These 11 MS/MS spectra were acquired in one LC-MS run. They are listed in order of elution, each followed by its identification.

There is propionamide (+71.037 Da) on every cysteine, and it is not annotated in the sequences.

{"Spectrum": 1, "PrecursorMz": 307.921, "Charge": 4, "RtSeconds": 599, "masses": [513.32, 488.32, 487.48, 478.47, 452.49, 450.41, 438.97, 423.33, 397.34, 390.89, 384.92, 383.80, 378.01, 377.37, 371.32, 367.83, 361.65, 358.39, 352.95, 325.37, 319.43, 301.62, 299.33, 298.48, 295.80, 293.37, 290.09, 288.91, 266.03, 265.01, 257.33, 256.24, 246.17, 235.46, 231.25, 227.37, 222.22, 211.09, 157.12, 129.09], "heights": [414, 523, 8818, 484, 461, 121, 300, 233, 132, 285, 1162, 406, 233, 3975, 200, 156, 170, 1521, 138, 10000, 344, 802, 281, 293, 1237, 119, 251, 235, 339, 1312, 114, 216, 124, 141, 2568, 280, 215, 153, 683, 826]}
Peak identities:
m/z 129.09: a2 or y1-H2O
m/z 157.12: b2
m/z 231.25: y4^2
m/z 256.24: b3
m/z 325.37: y9^3
m/z 358.39: y10^3
m/z 377.37: y11^3
m/z 384.92: b8^2
m/z 438.97: y8^2
m/z 487.48: y9^2
Possible peptides:
1. VGVPGDKDASRK 98%
Formula: C51H89N17O18
Calculated mass: 1227.6571 Da
Bond coverage: 5 of 11
Residues whose order the peaks leave open: G5-D8, A9-K12

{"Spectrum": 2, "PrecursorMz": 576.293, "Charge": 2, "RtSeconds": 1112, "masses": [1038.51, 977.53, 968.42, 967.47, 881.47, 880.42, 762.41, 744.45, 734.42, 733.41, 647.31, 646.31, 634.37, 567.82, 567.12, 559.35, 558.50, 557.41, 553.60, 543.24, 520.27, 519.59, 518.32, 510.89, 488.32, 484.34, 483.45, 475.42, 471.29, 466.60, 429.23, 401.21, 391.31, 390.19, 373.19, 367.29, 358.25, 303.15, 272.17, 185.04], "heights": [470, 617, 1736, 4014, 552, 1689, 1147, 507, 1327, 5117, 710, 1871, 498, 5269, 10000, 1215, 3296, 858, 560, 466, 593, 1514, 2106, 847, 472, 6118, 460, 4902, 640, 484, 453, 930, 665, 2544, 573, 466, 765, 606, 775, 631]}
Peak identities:
m/z 185.04: b2
m/z 272.17: b3
m/z 303.15: y2
m/z 358.25: y6-H2O^2
m/z 367.29: y6^2
m/z 373.19: y3-NH3
m/z 390.19: y3
m/z 401.21: b4-H2O
m/z 475.42: y8-H2O^2
m/z 484.34: y8^2
m/z 488.32: b5-H2O
m/z 510.89: y9-H2O^2
m/z 518.32: y4
m/z 519.59: y9^2
m/z 567.12: precursor-H2O^2
m/z 634.37: b6
m/z 646.31: y5
m/z 647.31: y5 M+1
m/z 733.41: y6
m/z 734.42: y6 M+1
m/z 744.45: b7-H2O
m/z 762.41: b7
m/z 880.42: y7
m/z 881.47: y7 M+1
m/z 967.47: y8
m/z 968.42: y8 M+1
m/z 977.53: b9
m/z 1038.51: y9
Possible peptides:
1. IASFSQQSQR 99%
Formula: C48H78N16O17
Calculated mass: 1150.5731 Da
Bond coverage: 9 of 9
Residues whose order the peaks leave open: none

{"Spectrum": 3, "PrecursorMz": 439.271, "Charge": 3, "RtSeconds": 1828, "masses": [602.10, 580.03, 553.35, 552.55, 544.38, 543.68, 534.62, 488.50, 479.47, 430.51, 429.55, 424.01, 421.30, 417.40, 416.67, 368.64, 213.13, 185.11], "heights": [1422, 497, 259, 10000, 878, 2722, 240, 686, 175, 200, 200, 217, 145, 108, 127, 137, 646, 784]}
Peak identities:
m/z 185.11: a2
m/z 213.13: b2
m/z 424.01: y7^2
m/z 488.50: y8^2
m/z 543.68: y9-H2O^2 or y9-NH3^2
m/z 552.55: y9^2
m/z 602.10: y10^2
Possible peptides:
1. LVQEVYVKPIK 90%
Formula: C63H106N14O16
Calculated mass: 1314.7911 Da
Bond coverage: 4 of 10
Residues whose order the peaks leave open: V5-K11

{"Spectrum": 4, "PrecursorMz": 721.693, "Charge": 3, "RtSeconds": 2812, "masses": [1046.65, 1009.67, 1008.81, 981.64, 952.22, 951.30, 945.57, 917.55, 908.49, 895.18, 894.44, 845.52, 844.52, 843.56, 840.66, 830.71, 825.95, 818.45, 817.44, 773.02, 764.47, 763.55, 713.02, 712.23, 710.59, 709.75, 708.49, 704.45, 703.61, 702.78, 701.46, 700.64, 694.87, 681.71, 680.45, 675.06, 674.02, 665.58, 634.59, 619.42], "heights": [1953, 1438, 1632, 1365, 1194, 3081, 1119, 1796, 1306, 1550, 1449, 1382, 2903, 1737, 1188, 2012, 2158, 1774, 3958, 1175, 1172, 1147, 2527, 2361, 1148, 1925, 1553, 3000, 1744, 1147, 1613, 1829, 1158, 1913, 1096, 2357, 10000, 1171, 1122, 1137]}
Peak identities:
m/z 619.42: b5
m/z 674.02: y12^2
m/z 763.55: y7
m/z 773.02: y14^2
m/z 817.44: b7
m/z 818.45: b7 M+1
m/z 830.71: y15^2
m/z 894.44: y16^2
m/z 951.30: y17^2
m/z 1008.81: y18^2 or b18^2
Possible peptides:
1. FDLKDPTPQNDEAM[Oxidation]TIAIK 90%
Formula: C94H151N23O33S
Calculated mass: 2162.0565 Da
Bond coverage: 6 of 18
Residues whose order the peaks leave open: F1-D2, P6-T7, P8-E12, A13-K19

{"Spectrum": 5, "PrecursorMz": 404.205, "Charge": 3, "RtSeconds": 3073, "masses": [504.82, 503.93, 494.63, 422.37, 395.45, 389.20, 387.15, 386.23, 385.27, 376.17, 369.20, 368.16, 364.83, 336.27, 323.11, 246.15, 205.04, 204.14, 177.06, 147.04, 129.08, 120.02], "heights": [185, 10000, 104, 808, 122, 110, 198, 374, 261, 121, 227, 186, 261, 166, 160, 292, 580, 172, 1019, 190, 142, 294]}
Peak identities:
m/z 120.02: immonium F
m/z 177.06: a2
m/z 205.04: b2
m/z 364.83: y6^2
m/z 385.27: y9^3
m/z 422.37: y7^2
m/z 503.93: y8^2
Possible peptides:
1. GFYDGVIFHR 90%
Formula: C58H79N15O14
Calculated mass: 1209.5931 Da
Bond coverage: 4 of 9
Residues whose order the peaks leave open: G5-R10

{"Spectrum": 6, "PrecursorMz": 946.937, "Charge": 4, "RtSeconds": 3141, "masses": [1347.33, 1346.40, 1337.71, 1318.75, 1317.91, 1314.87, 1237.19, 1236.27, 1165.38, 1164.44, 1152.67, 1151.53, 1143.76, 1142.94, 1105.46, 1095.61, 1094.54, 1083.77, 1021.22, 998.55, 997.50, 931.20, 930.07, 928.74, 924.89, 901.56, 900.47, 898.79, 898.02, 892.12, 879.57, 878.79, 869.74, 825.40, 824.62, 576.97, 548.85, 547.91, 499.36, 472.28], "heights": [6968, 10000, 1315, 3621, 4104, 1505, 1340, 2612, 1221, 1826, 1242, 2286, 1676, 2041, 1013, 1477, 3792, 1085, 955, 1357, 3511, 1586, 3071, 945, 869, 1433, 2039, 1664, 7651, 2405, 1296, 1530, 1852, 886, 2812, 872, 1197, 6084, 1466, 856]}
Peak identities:
m/z 472.28: y4
m/z 499.36: y9^2
m/z 547.91: y10^2
m/z 824.62: y15^2 or b23^3
m/z 878.79: b24^3
m/z 898.02: b25^3
m/z 900.47: y8
m/z 928.74: b17^2
m/z 930.07: b26^3
m/z 997.50: y9
m/z 998.55: y9 M+1
m/z 1021.22: b19^2
m/z 1083.77: y31^3
m/z 1094.54: y10
m/z 1095.61: y10 M+1
m/z 1105.46: b31^3
m/z 1142.94: b21^2 or b32^3
m/z 1151.53: y11
m/z 1152.67: y11 M+1
m/z 1164.44: y33^3
m/z 1236.27: b23^2
m/z 1317.91: b24^2
m/z 1346.40: b25^2
Possible peptides:
1. FM[Oxidation]ELLEEIHGSGRPGEGQGPM[Oxidation]GEYGPPPSEDLPSR 90%
Formula: C162H246N44O57S2
Calculated mass: 3783.7145 Da
Bond coverage: 10 of 34
Residues whose order the peaks leave open: F1-M2, E3-L4, L5-G17, Q18-G19, P20-E23, P28-D31, L32-R35

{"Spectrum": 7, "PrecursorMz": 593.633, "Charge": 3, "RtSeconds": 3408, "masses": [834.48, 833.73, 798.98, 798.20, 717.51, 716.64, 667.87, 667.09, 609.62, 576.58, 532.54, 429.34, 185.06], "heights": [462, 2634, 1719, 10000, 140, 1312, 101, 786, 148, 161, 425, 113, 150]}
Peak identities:
m/z 185.06: b2
m/z 532.54: y13^3
m/z 667.09: y11^2
m/z 716.64: y12^2
m/z 798.20: y13^2
m/z 833.73: y14^2
Possible peptides:
1. IAYVDLSSTFDKYEK 90%
Formula: C82H123N17O27
Calculated mass: 1777.8774 Da
Bond coverage: 4 of 14
Residues whose order the peaks leave open: D5-K15

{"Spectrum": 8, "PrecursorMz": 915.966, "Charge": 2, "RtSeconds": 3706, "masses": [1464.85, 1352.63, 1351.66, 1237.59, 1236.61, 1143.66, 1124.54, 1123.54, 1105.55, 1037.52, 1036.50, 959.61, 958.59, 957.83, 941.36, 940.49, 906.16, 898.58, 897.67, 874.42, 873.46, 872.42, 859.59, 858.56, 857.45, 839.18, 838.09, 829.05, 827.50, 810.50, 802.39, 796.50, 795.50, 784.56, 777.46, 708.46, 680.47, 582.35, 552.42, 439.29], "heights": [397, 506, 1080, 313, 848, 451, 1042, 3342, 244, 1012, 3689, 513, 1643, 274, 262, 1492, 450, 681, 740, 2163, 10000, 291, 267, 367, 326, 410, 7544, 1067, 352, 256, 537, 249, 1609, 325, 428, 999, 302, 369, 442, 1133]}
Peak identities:
m/z 680.47: a7
m/z 708.46: b7
m/z 777.46: b8-H2O
m/z 795.50: b8
m/z 796.50: b8 M+1
m/z 829.05: y15-H2O^2
m/z 838.09: y15^2
m/z 873.46: y8
m/z 874.42: y8 M+1
m/z 940.49: b9-H2O
m/z 941.36: b9-H2O M+1
m/z 958.59: b9
m/z 959.61: b9 M+1
m/z 1036.50: y9
m/z 1037.52: y9 M+1
m/z 1105.55: y10-H2O
m/z 1123.54: y10
m/z 1124.54: y10 M+1
m/z 1236.61: y11
m/z 1237.59: y11 M+1
m/z 1351.66: y12
m/z 1352.63: y12 M+1
m/z 1464.85: y13
Possible peptides:
1. GVPILDLSYPTNDAEAR 90%
Formula: C80H127N21O28
Calculated mass: 1829.9159 Da
Bond coverage: 7 of 16
Residues whose order the peaks leave open: G1-V2, P3-I4, P10-R17

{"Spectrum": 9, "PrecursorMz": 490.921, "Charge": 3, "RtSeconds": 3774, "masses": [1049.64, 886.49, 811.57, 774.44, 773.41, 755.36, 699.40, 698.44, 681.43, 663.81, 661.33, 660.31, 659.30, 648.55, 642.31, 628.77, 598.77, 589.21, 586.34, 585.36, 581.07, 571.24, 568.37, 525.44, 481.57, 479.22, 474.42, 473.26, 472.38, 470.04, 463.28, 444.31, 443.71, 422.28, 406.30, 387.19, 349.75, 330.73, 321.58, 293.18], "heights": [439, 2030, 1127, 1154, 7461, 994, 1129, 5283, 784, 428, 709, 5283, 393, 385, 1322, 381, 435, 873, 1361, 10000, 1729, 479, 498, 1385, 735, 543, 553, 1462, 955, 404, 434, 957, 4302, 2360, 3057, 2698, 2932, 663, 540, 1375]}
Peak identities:
m/z 293.18: y4^2
m/z 330.73: b7^2
m/z 349.75: y5^2
m/z 387.19: b8^2
m/z 406.30: y6^2
m/z 422.28: y3
m/z 443.71: b9^2
m/z 525.44: b10^2
m/z 568.37: y4-NH3
m/z 571.24: b6-H2O
m/z 585.36: y4
m/z 586.34: y4 M+1
m/z 589.21: b6
m/z 598.77: b11^2
m/z 642.31: b7-H2O
m/z 660.31: b7
m/z 661.33: b7 M+1
m/z 663.81: y11^2
m/z 681.43: y5-NH3
m/z 698.44: y5
m/z 699.40: y5 M+1
m/z 755.36: b8-H2O
m/z 773.41: b8
m/z 774.44: b8 M+1
m/z 811.57: y6
m/z 886.49: b9
m/z 1049.64: b10
Possible peptides:
1. SGDLDTALIYFQK 99%
Formula: C67H103N15O22
Calculated mass: 1469.7402 Da
Bond coverage: 7 of 12
Residues whose order the peaks leave open: S1-G2, D3-T6, Q12-K13

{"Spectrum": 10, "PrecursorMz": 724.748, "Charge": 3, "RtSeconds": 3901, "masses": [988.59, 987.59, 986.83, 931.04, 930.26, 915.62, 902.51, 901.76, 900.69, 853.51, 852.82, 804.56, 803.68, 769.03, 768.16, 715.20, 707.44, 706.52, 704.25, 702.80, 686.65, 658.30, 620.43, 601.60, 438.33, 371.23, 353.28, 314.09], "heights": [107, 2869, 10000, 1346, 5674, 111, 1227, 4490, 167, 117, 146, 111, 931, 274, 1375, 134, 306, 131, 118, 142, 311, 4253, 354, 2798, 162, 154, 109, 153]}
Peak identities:
m/z 601.60: y16^3
m/z 658.30: y18^3
m/z 686.65: y12^2
m/z 768.16: y13^2
m/z 803.68: y14^2
m/z 901.76: y16^2
m/z 930.26: y17^2
m/z 986.83: y18^2
Possible peptides:
1. TVLGPVAYPETVLFVKDVPK 90%
Formula: C104H166N22O28
Calculated mass: 2171.2242 Da
Bond coverage: 6 of 19
Residues whose order the peaks leave open: T1-V2, P5-V6, P9-K20

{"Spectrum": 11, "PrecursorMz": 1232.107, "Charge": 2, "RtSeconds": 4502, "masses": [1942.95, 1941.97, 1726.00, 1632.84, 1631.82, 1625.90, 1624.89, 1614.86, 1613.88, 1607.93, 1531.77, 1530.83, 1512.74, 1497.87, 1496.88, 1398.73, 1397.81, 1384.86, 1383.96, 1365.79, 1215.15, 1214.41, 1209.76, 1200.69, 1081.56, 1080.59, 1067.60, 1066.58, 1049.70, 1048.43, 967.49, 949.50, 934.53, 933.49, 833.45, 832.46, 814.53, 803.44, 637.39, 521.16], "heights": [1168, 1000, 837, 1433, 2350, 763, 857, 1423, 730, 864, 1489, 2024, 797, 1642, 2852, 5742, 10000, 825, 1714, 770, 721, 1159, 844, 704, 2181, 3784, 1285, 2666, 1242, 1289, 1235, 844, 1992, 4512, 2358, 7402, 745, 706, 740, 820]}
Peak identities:
m/z 521.16: y5
m/z 637.39: b6
m/z 814.53: y8-H2O
m/z 832.46: y8
m/z 833.45: y8 M+1
m/z 933.49: y9
m/z 934.53: y9 M+1
m/z 949.50: b9-H2O
m/z 967.49: b9
m/z 1048.43: b10-H2O
m/z 1066.58: b10
m/z 1067.60: b10 M+1
m/z 1080.59: y10
m/z 1081.56: y10 M+1
m/z 1365.79: b13-H2O
m/z 1397.81: y13
m/z 1398.73: y13 M+1
m/z 1496.88: y14
m/z 1497.87: y14 M+1
m/z 1512.74: b14-H2O
m/z 1530.83: b14
m/z 1531.77: b14 M+1
m/z 1607.93: y15-NH3
m/z 1613.88: b15-H2O
m/z 1614.86: b15-NH3
m/z 1624.89: y15
m/z 1625.90: y15 M+1
m/z 1631.82: b15
m/z 1632.84: b15 M+1
m/z 1726.00: y16
m/z 1941.97: y18
Possible peptides:
1. FAGFVDTTQVGLFFTPVDEGSTK 90%
Formula: C114H167N25O36
Calculated mass: 2462.2006 Da
Bond coverage: 10 of 22
Residues whose order the peaks leave open: F1-V5, G11-F13, P16-D18, E19-K23

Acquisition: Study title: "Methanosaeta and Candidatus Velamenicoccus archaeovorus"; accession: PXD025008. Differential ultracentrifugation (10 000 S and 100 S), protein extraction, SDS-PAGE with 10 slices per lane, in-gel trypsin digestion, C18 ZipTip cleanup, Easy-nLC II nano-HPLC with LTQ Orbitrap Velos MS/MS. The protease used was trypsin. Spectra were acquired by CID fragmentation; the instrument was LTQ Orbitrap Velos. MS2 resolution: low (0.5 m/z tolerance).